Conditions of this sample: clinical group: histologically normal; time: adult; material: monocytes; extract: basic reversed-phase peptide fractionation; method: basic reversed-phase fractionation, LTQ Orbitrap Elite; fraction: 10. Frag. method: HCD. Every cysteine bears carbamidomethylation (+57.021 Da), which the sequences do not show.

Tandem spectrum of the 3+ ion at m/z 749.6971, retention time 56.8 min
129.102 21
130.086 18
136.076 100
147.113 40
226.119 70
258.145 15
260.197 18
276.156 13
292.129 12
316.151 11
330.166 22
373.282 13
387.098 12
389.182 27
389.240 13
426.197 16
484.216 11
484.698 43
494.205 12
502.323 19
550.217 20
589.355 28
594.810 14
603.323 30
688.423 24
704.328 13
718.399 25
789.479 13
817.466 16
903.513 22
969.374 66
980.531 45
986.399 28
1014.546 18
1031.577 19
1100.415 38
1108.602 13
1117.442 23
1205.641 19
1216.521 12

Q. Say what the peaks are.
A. 147.11 -> y1+; 260.20 -> y2+; 373.28 -> y3+; 502.32 -> y4+; 589.36 -> y5+; 688.42 -> y6+; 789.48 -> y7+; 903.51 -> y8+; 1031.58 -> y9+; 986.40 -> b8+; 1117.44 -> b9+; 1216.52 -> b10+; 129.10 -> y1-H2O+; 130.09 -> y1-NH3+; 1014.55 -> y9-NH3+; 387.10 -> b3-NH3+; 969.37 -> b8-NH3+; 484.70 -> b8-H2O++; 1100.42 -> b9-NH3+; 550.22 -> b9-H2O++; 316.15 -> internal-VSE; 330.17 -> internal-SEL; 484.22 -> internal-RDPD

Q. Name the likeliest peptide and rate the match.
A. QCDVRDPDMVQNTVSELIK
P(correct): 99%
Runners-up: -

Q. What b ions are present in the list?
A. b8, b9 and b10.

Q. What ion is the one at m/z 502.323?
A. m/z 502.323, ion y4+, the last 4 residues (ELIK), charge 1+.

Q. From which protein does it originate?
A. 2,4-dienoyl-CoA reductase [(3E)-enoyl-CoA-producing], mitochondrial (DECR1, Q16698), residues 115 to 133.

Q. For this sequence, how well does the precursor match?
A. By calculation the m/z is 749.6963, which means an error of +1.0 ppm.